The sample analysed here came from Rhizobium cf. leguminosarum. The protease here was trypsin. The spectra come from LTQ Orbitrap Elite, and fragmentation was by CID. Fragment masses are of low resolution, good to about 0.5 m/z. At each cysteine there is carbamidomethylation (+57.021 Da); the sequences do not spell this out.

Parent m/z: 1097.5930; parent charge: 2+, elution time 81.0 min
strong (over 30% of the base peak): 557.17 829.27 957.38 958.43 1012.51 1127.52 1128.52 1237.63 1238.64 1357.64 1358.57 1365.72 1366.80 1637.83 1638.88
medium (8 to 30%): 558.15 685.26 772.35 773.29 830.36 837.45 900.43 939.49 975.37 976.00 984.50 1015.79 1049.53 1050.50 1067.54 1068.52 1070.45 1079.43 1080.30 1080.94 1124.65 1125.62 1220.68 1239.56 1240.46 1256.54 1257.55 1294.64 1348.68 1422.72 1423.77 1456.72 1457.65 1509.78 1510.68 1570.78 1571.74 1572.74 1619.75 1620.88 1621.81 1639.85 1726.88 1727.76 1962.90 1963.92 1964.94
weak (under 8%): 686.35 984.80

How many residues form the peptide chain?
A total of 22 residues.

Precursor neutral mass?
2193.171 Da. Working: subtract the proton mass 1.00728 from the m/z, then multiply by 2.

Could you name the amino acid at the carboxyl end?
Arginine, symbol R.

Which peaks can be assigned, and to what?
557.17 y5 | 685.26 y6 | 772.35 y7 | 829.27 y8 | 900.43 y9 | 957.38 y10 | 1070.45 y11 | 1127.52 y12 | 1256.54 y13 | 1357.64 y14 | 1456.72 y15 | 1570.78 y16 | 1726.88 y18 | 984.50 y20++ | 837.45 b8 | 1067.54 b10 | 1124.65 b11 | 1237.63 b12 | 1294.64 b13 | 1365.72 b14 | 1422.72 b15 | 1509.78 b16 | 1637.83 b17 | 1962.90 b20 | 939.49 y10-H2O | 1049.53 b10-H2O | 1050.50 b10-NH3 | 1220.68 b12-NH3 | 1348.68 b14-NH3 | 1619.75 b17-H2O | 1620.88 b17-NH3 | 558.15 y5 M+1 | 830.36 y8 M+1 | 958.43 y10 M+1 | 1068.52 b10 M+1 | 1128.52 y12 M+1 | 1238.64 b12 M+1 | 1257.55 y13 M+1 | 1358.57 y14 M+1 | 1366.80 b14 M+1 | 1423.77 b15 M+1 | 1457.65 y15 M+1 | 1510.68 b16 M+1 | 1571.74 y16 M+1 | 1621.81 b17-NH3 M+1 | 1638.88 b17 M+1 | 1727.76 y18 M+1 | 1963.92 b20 M+1

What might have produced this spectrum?
IIQLGVNVTEGLGAGSQPEVGR
ID confidence: 99%

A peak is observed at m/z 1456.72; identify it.
m/z 1456.72 represents y15, namely the last 15 residues (VTEGLGAGSQPEVGR), charge 1+.